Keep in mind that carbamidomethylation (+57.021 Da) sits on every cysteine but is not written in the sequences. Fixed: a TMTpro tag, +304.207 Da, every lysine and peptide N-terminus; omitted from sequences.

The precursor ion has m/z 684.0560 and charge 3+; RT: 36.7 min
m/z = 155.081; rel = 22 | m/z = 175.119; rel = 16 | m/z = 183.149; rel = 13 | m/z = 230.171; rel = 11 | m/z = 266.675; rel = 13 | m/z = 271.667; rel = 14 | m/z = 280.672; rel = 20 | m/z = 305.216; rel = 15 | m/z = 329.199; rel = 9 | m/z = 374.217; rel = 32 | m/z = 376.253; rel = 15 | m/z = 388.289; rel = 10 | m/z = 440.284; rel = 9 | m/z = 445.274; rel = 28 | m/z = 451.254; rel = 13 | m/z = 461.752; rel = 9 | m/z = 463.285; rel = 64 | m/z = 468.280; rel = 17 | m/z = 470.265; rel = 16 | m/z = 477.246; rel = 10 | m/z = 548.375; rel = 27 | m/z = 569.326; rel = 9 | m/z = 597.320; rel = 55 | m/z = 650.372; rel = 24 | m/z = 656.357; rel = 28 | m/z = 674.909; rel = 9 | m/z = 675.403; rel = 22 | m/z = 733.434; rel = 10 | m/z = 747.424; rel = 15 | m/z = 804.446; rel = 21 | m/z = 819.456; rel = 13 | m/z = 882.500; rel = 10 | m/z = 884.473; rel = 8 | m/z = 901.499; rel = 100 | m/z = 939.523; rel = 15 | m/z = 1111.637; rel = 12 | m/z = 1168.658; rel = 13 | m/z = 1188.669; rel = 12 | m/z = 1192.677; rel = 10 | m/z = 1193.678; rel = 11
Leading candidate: ASPPPQGPLPGPPGALHR (99%)
PTMs: only the fixed ones | Formula: C87[13C]7H149N25[15N]2O24 | Precursor error: +0.8 ppm | Explained intensity: 55% | Neutral mass: 2049.146 Da | Stretches of unproven order: P3-Q6, P8-L9, P13-H17
What each peak is: 901.499: y(9); 463.285: b(2); 374.217: y(7)^2; 445.274: b(2)-H2O; 650.372: y(6); 155.081: int. GP; 804.446: y(8); 175.119: y(1); 747.424: y(7); 305.216: whole tag; 939.523: b(7); 376.253: b(1); 451.254: y(9)^2; 1168.658: y(12); 1111.637: y(11); 477.246: int. PPPQG; 882.500: b(6); 884.473: y(9)-NH3

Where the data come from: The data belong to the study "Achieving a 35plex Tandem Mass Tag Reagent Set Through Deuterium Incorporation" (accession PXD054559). Organism of origin: Homo sapiens. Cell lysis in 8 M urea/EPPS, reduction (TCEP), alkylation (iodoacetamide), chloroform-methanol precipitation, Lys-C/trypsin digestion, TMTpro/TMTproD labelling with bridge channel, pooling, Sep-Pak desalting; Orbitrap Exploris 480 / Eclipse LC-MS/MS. The sample: material: cells. For digestion, trypsin was used. The data were collected using HCD fragmentation.